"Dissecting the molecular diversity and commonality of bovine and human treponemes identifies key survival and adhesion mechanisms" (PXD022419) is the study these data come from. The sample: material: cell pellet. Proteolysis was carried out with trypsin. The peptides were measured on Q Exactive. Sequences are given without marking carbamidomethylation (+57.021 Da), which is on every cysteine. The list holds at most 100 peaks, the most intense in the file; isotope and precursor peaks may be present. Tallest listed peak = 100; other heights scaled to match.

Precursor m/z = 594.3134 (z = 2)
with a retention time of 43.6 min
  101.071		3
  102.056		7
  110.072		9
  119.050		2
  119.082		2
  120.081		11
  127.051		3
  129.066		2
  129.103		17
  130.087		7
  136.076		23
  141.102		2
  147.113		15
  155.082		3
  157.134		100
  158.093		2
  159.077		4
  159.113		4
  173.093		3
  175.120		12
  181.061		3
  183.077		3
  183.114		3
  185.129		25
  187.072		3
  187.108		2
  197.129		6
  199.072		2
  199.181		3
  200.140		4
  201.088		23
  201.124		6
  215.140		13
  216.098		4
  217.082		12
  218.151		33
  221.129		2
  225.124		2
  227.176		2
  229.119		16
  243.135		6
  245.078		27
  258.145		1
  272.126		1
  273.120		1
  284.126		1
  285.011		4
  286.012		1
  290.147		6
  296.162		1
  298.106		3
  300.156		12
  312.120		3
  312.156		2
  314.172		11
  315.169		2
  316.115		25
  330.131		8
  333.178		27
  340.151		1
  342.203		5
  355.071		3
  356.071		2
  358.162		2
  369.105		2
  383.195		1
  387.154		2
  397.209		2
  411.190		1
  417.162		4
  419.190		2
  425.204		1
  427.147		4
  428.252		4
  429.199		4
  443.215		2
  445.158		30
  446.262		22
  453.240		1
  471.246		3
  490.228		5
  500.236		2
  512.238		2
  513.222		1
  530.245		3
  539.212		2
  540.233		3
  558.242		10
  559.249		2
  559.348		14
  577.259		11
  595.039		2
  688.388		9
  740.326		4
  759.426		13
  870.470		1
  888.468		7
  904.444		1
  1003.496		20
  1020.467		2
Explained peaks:
m/z 102.056: imm(E)
m/z 129.103: y1-18
m/z 130.087: y1-17
m/z 147.113: y1
m/z 157.134: a2
m/z 159.077: int(DA-28)
m/z 173.093: int(EA-28)
m/z 183.077: int(EA-18)
m/z 185.129: b2
m/z 187.072: int(DA)
m/z 199.181: int(II-28)
m/z 200.140: y2-18
m/z 201.088: int(EA)
m/z 201.124: y2-17
m/z 215.140: int(EI-28)
m/z 217.082: int(DE-28)
m/z 218.151: y2
m/z 225.124: int(EI-18)
m/z 227.176: int(II)
m/z 229.119: int(LD)
m/z 243.135: int(EI)
m/z 245.078: int(DE)
m/z 296.162: int(AEI-18)
m/z 298.106: int(DEA-18)
m/z 300.156: b3
m/z 312.120: int(EAE-18)
m/z 314.172: int(AEI)
m/z 315.169: y3-18
m/z 316.115: int(DEA)
m/z 330.131: int(EAE)
m/z 333.178: y3
m/z 340.151: int(LDE-18)
m/z 342.203: int(IID)
m/z 358.162: int(LDE)
m/z 411.190: b4-18
m/z 428.252: y4-18
m/z 429.199: b4
m/z 443.215: int(EAEI)
m/z 445.158: int(DEAE)
m/z 446.262: y4
m/z 471.246: int(EIID)
m/z 500.236: b5
m/z 559.348: y5
m/z 688.388: y6
m/z 759.426: y7
m/z 888.468: y8
m/z 1003.496: y9
Match: ALDEAEIIDAK
Reliability: secure
Other contenders: none found
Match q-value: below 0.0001 | From protein: Methyl-accepting chemotaxis protein (HMPREF9195_00557, A0AA87TFQ9) | Neutral mass: 1186.612 Da | Residues the ladder does not order: A1-L2